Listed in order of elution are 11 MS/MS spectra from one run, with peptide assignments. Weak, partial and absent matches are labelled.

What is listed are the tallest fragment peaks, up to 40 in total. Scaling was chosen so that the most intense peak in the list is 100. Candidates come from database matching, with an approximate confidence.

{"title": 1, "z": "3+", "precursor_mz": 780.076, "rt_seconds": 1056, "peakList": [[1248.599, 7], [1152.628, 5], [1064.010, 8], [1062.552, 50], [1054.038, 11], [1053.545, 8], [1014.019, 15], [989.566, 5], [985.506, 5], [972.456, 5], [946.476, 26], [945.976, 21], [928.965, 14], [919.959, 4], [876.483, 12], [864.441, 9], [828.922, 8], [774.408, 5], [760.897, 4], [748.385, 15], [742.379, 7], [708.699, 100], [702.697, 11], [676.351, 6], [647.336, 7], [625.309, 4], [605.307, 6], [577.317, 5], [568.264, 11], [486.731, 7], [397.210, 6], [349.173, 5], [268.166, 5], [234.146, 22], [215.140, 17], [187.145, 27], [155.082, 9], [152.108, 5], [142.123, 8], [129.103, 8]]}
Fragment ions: {"y2": 234.146, "y3": 349.173, "y6": 647.336, "y7": 748.385, "y8": 876.483, "y9": 989.566, "y10": 1152.628, "y14^2": 828.922, "y15^2": 864.441, "y17^2": 985.506, "y18^2": 1014.019, "y18^3": 676.351, "y19^2": 1062.552, "y19^3": 708.699, "y20^3": 742.379, "b2": 215.140, "y1-18": 129.103, "y19-18^2": 1053.545, "y19-17^2": 1054.038, "a2": 187.145, "precursor-17^3": 774.408, "PG internal": 155.082, "PGVE(me) internal": 397.210, "PGVE(me)AH internal": 605.307}
Call: LTPGVE(me)AHTHEYIKTGQIDSK
Chance of being right: 65%
Runners-up: none of these 35%
Neutral mass: 2337.206 Da

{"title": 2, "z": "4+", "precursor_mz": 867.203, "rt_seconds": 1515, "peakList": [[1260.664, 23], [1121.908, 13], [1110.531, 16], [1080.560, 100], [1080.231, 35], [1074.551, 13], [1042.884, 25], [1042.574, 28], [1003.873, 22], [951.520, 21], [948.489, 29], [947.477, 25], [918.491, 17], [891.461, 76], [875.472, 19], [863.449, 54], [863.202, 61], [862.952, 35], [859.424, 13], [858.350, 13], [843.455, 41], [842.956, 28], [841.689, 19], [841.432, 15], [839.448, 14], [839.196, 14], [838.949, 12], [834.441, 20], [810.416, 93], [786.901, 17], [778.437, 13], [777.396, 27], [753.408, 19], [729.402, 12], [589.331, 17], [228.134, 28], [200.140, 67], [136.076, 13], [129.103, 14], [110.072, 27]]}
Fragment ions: {"y8": 810.416, "y9": 947.477, "y10": 1110.531, "y19^2": 1080.560, "y27^3": 1003.873, "y29^3": 1080.231, "b2": 228.134, "b15^2": 842.956, "b16^2": 891.461, "b24^3": 918.491, "b14-18^2": 777.396, "b15-17^2": 834.441, "a2": 200.140, "precursor-17^4": 862.952, "H immonium": 110.072, "Y immonium": 136.076, "b15^2 iso1": 843.455, "precursor-17^4 iso1": 863.202, "precursor-17^4 iso2": 863.449}
Call: NLNDGTVEGIRHKHLPLFSVQYHPEASPGPR
Chance of being right: 40%
Runners-up: none of these 60%
Neutral mass: 3464.783 Da

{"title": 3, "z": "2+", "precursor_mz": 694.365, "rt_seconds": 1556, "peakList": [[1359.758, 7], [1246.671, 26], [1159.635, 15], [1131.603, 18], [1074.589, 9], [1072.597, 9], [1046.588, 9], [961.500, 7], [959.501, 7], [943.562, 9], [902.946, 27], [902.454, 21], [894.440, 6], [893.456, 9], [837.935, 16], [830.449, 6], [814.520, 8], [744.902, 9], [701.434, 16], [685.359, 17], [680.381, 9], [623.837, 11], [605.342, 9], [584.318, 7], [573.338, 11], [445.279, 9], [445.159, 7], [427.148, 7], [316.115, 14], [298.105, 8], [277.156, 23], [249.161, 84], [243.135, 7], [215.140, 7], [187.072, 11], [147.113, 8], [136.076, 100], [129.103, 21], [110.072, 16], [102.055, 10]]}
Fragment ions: {"b5": 605.342, "b7": 830.449, "b8": 961.500, "b9": 1074.589, "b10": 1131.603, "y1-18": 102.055, "a9": 1046.588, "precursor-18^2": 685.359, "H immonium": 110.072}
Call: RSTIFPQMIGHT
Chance of being right: 80%
Runners-up: none of these 20%
Neutral mass: 1386.715 Da

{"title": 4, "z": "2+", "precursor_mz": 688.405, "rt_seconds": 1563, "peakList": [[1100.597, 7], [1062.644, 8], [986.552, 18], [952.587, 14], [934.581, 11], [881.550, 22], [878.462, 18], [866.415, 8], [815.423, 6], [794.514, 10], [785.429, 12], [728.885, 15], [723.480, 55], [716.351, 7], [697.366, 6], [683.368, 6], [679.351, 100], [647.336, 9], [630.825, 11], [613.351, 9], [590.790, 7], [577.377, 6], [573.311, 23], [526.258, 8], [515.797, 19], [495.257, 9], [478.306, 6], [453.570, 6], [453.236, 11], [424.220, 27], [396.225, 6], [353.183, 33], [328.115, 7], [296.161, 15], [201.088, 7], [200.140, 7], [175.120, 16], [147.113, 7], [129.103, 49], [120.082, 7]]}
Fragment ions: none
Call: none found
Neutral mass: 1374.795 Da

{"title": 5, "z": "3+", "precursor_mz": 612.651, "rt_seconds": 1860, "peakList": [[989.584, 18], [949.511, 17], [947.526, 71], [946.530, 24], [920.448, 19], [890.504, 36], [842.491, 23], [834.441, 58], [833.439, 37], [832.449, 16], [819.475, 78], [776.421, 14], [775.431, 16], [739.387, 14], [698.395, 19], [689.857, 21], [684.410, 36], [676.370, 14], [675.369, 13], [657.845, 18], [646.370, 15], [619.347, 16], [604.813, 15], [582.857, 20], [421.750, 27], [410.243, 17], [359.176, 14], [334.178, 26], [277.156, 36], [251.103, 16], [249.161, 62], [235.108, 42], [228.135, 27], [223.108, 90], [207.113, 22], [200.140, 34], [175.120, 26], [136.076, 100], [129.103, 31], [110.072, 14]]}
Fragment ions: {"y1": 175.120, "y5": 619.347, "y7": 775.431, "y13^2": 689.857, "y14^2": 739.387, "b2": 228.135, "b3": 359.176, "a2": 200.140, "H immonium": 110.072}
Call: NLMVGLGNFDGVHLGHR
Chance of being right: 90%
Modifications: none
Theoretical neutral mass: 1834.9261 Da
Share of listed intensity explained: 15%
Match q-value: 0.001
Neutral mass: 1834.931 Da
Order not shown by the fragments: N1-L2, G5-D10, G11-V12, H13-H16

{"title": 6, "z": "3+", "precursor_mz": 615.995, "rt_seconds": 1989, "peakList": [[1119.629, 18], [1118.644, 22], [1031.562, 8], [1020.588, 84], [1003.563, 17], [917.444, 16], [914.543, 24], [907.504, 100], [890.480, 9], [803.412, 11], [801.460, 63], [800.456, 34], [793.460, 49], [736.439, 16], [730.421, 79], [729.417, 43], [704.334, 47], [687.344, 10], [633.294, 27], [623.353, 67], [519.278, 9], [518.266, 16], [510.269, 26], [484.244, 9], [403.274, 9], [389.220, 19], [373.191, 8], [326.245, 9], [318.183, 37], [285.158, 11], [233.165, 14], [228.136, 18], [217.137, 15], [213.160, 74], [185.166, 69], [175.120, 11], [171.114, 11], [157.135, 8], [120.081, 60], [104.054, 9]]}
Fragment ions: {"y1": 175.120, "y5": 518.266, "y6": 633.294, "y7": 704.334, "y8": 803.412, "b3": 373.191, "b6": 687.344, "a2": 217.137, "M immonium": 104.054}
Call: MIQVQSILQ(deam)VADNTGAR as its M+1 isotope
Chance of being right: 45%
Runners-up: MIQVQ(deam)SILQVADNTGAR as its M+1 isotope 20%; MIQVQSILQVADNTGAR as its M+2 isotope 20%; none of these 15%
Neutral mass: 1844.963 Da (M+1 peak)

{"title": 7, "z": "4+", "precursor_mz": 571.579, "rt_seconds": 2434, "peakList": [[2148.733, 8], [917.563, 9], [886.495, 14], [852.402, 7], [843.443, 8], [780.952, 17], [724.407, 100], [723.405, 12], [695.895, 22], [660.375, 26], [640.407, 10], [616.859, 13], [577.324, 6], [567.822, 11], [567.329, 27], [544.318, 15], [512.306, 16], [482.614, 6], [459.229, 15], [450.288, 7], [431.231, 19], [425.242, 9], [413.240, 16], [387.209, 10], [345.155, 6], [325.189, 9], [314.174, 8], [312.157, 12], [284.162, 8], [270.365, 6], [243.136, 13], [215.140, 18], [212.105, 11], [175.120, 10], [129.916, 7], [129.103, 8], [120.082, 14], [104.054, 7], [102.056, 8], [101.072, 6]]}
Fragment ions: none
Call: none found
Neutral mass: 2282.287 Da

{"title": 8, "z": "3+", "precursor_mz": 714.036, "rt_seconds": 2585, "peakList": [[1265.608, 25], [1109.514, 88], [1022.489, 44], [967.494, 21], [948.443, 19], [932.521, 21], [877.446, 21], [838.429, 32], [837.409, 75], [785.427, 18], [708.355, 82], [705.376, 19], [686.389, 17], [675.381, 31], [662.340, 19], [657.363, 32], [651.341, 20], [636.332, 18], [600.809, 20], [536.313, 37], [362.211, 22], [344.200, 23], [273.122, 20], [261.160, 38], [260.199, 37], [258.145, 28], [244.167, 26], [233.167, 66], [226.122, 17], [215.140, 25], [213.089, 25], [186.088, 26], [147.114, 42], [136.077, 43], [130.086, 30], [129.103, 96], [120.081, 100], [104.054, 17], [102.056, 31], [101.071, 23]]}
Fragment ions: {"y1": 147.114, "y4": 536.313, "y5": 651.341, "y6": 708.355, "y7": 837.409, "y9": 1022.489, "y10": 1109.514, "y12": 1265.608, "b2": 261.160, "b3": 362.211, "b6": 675.381, "b9": 932.521, "y1-18": 129.103, "y1-17": 130.086, "y8-17": 948.443, "b3-18": 344.200, "b6-18": 657.363, "a2": 233.167, "GQ internal": 186.088, "LT internal": 215.140, "VTG internal": 258.145, "SGQ internal": 273.122, "Q immonium": 101.071, "E immonium": 102.056, "F immonium": 120.081}
Call: FLTLAEVTGVSGQEGDFE(me)VK
Chance of being right: 60%
Runners-up: none of these 40%
Neutral mass: 2139.086 Da

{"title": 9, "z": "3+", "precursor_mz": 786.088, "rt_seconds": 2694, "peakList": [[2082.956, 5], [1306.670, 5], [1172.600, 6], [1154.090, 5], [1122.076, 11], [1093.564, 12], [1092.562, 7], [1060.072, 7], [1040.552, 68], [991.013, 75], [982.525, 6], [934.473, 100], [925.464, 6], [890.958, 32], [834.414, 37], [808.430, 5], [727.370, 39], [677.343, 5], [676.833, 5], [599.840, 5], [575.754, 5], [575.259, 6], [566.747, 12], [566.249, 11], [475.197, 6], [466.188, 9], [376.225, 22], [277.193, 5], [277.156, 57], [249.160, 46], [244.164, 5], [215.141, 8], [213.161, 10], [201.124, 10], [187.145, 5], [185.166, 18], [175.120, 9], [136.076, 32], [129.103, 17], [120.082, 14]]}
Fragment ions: {"y1": 175.120, "y12^2": 727.370, "y14^2": 834.414, "y15^2": 890.958, "y16^2": 934.473, "y17^2": 991.013, "y18^2": 1040.552, "y19^2": 1122.076, "b2": 277.156, "b3": 376.225, "y10-17": 1172.600, "y16-18^2": 925.464, "a2": 249.160, "VL-28 internal": 185.166, "LS internal": 201.124, "VL internal": 213.161, "Y immonium": 136.076}
Call: LYVLSLVDTYGSN(deam)MQQIVRR
Chance of being right: 40%
Runners-up: LYVLSLVDTYGSNMQ(deam)QIVRR 20%; LYVLSLVDTYGSNMQQ(deam)IVRR 20%; none of these 20%
Neutral mass: 2355.242 Da

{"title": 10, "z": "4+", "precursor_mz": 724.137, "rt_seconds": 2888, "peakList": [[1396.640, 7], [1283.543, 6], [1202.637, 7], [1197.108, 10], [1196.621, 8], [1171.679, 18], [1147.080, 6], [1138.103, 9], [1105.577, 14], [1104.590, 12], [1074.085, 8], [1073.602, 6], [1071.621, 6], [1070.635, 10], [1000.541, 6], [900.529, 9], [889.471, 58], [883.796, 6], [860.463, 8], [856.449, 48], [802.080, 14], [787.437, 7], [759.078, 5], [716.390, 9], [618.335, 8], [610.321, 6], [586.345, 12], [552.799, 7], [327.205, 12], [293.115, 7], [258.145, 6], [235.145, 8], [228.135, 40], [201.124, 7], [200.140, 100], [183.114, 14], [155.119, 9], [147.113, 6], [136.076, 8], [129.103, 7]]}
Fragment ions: {"y1": 147.113, "y7": 900.529, "y9": 1070.635, "y10": 1171.679, "y10^2": 586.345, "y19^2": 1073.602, "y20^2": 1138.103, "y20^3": 759.078, "y21^2": 1202.637, "y21^3": 802.080, "y22^3": 856.449, "y23^3": 889.471, "b2": 228.135, "b3": 327.205, "y1-18": 129.103, "y2-17": 258.145, "a2": 200.140, "VT-18 internal": 183.114, "VT internal": 201.124, "YE internal": 293.115, "Y immonium": 136.076}
Call: NIVYEEFASREGDIVTGIVQRVE(me)QK
Chance of being right: 20%
Runners-up: NIVYEEFASREGDIVTGIVQR(me)VEQK 15%; none of these 65%
Neutral mass: 2892.519 Da

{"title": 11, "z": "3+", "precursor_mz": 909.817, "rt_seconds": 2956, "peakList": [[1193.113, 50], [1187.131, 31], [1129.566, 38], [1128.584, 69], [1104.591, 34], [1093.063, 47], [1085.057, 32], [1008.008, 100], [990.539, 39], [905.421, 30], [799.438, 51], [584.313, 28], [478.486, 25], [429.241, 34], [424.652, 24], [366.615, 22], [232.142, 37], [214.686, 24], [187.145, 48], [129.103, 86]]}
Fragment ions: {"y2": 232.142, "y7": 799.438, "y18^2": 1008.008, "y20^2": 1093.063, "y21^2": 1128.584, "y22^2": 1193.113, "a2": 187.145}
Call: TLKEAGLPVTYISEVTGFPEILDGR with a sodium ion in place of a proton (+21.982 Da); the site is not settled
Chance of being right: 40%
Runners-up: none of these 60%
Neutral mass: 2726.429 Da

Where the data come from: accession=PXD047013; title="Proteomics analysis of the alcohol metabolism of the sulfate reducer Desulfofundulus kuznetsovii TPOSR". Source organism: Desulfofundulus sp. TPOSR. Protease used: trypsin. Acquisition: HCD on Orbitrap Exploris 480.